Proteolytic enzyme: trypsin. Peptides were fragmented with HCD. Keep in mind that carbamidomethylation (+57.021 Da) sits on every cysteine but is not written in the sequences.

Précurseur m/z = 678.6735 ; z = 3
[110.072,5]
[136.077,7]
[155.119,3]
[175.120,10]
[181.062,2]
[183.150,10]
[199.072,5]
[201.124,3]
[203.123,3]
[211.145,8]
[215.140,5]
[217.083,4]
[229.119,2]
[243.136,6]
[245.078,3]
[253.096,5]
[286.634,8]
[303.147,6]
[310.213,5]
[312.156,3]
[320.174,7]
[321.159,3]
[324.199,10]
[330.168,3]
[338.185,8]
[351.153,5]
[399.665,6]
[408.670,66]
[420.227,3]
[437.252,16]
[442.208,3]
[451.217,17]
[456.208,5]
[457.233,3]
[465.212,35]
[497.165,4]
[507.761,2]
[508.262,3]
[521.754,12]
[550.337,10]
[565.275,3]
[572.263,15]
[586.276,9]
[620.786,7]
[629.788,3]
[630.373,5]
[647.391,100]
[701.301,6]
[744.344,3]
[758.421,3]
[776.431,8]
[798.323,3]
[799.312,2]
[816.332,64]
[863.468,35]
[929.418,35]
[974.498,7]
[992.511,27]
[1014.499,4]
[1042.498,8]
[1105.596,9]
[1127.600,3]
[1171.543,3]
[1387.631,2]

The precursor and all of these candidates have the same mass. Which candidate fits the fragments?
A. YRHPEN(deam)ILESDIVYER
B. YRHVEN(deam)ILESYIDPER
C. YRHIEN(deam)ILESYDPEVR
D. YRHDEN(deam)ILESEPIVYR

Answer: D

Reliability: 99%
Fragment annotation: 175.120 = y1, 338.185 = y2, 437.252 = y3, 550.337 = y4, 647.391 = y5, 324.199 = y5++, 776.431 = y6, 863.468 = y7, 992.511 = y8, 1105.596 = y9, 320.174 = b2, 457.233 = b3, 229.119 = b3++, 572.263 = b4, 286.634 = b4++, 701.301 = b5, 351.153 = b5++, 816.332 = b6, 408.670 = b6++, 929.418 = b7, 465.212 = b7++, 1042.498 = b8, 521.754 = b8++, 1171.543 = b9, 586.276 = b9++, 629.788 = b10++, 1387.631 = b11, 321.159 = y2-NH3, 420.227 = y3-NH3, 758.421 = y6-H2O, 974.498 = y8-H2O, 303.147 = b2-NH3, 798.323 = b6-H2O, 799.312 = b6-NH3, 399.665 = b6-H2O++, 456.208 = b7-H2O++, 620.786 = b10-H2O++, 1014.499 = a8, 183.150 = PI-CO internal, 199.072 = ES-H2O internal, 211.145 = PI internal, 215.140 = LE-CO internal, 217.083 = ES internal, 243.136 = LE internal, 245.078 = DE internal, 253.096 = HD internal, 310.213 = PIV internal, 312.156 = LES-H2O internal, 330.168 = LES internal, 497.165 = HDEN(deam) internal, 110.072 = imm H, 136.077 = imm Y